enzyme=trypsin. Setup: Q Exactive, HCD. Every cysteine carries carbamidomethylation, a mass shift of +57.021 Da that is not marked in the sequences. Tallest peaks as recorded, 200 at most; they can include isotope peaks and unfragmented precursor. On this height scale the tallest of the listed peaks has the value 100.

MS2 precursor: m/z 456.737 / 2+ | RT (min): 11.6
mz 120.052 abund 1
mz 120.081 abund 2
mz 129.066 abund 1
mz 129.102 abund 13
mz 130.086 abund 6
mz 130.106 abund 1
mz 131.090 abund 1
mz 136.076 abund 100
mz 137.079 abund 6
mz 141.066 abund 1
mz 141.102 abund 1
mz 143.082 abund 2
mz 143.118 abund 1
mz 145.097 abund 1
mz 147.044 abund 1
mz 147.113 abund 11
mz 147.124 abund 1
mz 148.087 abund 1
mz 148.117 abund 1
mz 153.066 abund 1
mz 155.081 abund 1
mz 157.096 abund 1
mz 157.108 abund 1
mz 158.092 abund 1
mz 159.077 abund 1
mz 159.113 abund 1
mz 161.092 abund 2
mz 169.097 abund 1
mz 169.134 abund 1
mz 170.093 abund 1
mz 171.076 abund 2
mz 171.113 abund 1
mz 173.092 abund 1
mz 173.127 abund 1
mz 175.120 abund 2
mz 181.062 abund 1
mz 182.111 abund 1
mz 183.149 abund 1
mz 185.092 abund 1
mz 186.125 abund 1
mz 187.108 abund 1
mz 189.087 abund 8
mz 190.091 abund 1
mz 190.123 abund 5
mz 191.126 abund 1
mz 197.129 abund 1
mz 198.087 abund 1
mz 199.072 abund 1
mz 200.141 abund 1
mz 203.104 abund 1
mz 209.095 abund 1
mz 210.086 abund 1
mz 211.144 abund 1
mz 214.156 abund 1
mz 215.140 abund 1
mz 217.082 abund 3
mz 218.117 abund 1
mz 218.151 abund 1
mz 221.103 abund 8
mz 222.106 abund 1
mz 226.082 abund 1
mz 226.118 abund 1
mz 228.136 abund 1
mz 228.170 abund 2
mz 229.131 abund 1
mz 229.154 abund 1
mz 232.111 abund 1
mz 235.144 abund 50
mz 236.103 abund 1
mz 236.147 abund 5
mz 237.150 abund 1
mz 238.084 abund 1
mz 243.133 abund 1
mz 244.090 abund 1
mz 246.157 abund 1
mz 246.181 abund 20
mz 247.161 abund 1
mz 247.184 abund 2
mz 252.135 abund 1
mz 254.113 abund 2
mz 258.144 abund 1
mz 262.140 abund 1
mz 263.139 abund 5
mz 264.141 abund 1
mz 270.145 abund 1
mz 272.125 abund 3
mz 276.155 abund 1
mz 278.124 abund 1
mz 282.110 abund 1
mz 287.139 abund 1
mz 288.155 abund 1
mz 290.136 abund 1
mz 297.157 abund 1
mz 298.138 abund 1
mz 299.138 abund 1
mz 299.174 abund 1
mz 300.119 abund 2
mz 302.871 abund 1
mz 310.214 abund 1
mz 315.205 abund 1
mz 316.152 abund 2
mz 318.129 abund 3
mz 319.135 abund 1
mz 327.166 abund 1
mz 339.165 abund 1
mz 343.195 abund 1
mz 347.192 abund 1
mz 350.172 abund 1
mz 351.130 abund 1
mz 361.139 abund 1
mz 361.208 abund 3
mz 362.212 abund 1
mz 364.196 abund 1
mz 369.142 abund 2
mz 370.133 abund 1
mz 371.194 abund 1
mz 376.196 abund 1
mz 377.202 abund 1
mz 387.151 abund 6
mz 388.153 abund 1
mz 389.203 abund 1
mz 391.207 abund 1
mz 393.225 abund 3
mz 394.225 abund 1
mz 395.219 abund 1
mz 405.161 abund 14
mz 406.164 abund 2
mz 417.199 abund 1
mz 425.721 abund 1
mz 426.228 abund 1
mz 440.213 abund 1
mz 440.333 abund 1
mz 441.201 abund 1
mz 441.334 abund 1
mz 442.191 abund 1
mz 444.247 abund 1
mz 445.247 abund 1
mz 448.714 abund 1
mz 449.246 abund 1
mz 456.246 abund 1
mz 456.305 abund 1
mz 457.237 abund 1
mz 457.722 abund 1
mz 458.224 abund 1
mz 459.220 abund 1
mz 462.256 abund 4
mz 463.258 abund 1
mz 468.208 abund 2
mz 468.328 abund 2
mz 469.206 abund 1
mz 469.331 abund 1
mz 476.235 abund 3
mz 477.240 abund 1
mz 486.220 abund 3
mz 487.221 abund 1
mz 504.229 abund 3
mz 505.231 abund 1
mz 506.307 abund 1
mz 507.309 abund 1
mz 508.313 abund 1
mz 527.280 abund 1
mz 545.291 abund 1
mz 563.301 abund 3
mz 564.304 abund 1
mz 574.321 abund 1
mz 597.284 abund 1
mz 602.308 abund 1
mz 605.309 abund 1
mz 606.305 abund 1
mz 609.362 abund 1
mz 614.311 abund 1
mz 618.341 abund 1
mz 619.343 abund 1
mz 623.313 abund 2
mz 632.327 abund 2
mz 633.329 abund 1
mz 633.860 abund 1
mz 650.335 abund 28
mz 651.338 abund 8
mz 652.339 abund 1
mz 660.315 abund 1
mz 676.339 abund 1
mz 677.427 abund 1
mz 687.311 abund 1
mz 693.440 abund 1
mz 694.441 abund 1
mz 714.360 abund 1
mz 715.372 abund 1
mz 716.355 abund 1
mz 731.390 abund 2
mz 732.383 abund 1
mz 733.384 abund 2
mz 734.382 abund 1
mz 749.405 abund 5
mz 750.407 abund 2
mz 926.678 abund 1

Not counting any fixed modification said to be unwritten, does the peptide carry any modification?
Nope.

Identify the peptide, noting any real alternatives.
YVSTTDVK
Certainty: 0.99
Competing matches: none close

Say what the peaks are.
129.10 = y1-H2O, 130.09 = y1-NH3, 130.11 = y1-H2O isotope, 131.09 = y1-NH3 isotope, 136.08 = imm(Y), 137.08 = imm(Y) isotope, 147.11 = y1, 148.12 = y1 isotope, 159.11 = int VS-CO, 161.09 = int ST-CO, 169.10 = int VS-H2O, 171.08 = int ST-H2O, 185.09 = int TT-H2O, 187.11 = int VS, 189.09 = int ST, 190.09 = int ST isotope, 199.07 = int TD-H2O, 203.10 = int TT, 217.08 = int TD, 228.17 = y2-H2O, 229.15 = y2-NH3, 235.14 = a2, 236.15 = a2 isotope, 237.15 = a2 2nd isotope, 246.18 = y2, 247.18 = y2 isotope, 263.14 = b2, 264.14 = b2 isotope, 270.15 = int VST-H2O, 272.13 = int STT-H2O, 288.16 = int VST, 290.14 = int STT, 298.14 = int TDV-H2O, 300.12 = int TTD-H2O, 316.15 = int TDV, 318.13 = int TTD, 319.14 = int TTD isotope, 343.20 = y3-H2O, 350.17 = b3, 361.21 = y3, 362.21 = y3 isotope, 389.20 = int VSTT, 405.16 = int STTD, 406.16 = int STTD isotope, 417.20 = int TTDV, 444.25 = y4-H2O, 445.25 = y4-H2O isotope, 462.26 = y4, 463.26 = y4 isotope, 545.29 = y5-H2O, 563.30 = y5, 564.30 = y5 isotope, 632.33 = y6-H2O, 633.33 = y6-H2O isotope, 650.34 = y6, 651.34 = y6 isotope, 652.34 = y6 2nd isotope, 731.39 = y7-H2O, 732.38 = y7-NH3, 749.41 = y7, 750.41 = y7 isotope

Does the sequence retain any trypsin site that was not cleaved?
The peptide contains none.